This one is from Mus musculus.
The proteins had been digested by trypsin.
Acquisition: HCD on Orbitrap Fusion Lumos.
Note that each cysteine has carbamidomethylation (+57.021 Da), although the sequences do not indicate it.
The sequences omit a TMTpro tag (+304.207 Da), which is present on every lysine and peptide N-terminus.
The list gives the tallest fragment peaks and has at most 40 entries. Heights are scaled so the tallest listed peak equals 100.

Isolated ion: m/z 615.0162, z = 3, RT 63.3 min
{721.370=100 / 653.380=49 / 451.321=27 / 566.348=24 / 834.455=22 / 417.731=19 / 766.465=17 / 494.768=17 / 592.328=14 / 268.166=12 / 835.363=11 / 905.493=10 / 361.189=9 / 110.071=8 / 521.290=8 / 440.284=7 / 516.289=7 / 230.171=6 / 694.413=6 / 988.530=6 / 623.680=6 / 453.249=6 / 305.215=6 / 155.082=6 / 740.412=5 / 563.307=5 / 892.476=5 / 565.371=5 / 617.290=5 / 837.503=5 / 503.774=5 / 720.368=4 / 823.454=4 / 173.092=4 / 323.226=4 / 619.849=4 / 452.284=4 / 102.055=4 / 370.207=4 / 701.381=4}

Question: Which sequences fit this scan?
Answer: SEAELATALSDK
Certainty: 0.99

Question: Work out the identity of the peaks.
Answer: {"102.055": "immonium E", "155.082": "internal AT-H2O", "173.092": "internal AT", "305.215": "cleaved tag", "451.321": "y_1", "521.290": "b_2", "566.348": "y_2", "592.328": "b_3", "653.380": "y_3", "721.370": "b_4", "766.465": "y_4", "834.455": "b_5", "837.503": "y_5", "905.493": "b_6", "988.530": "b_7-H2O"}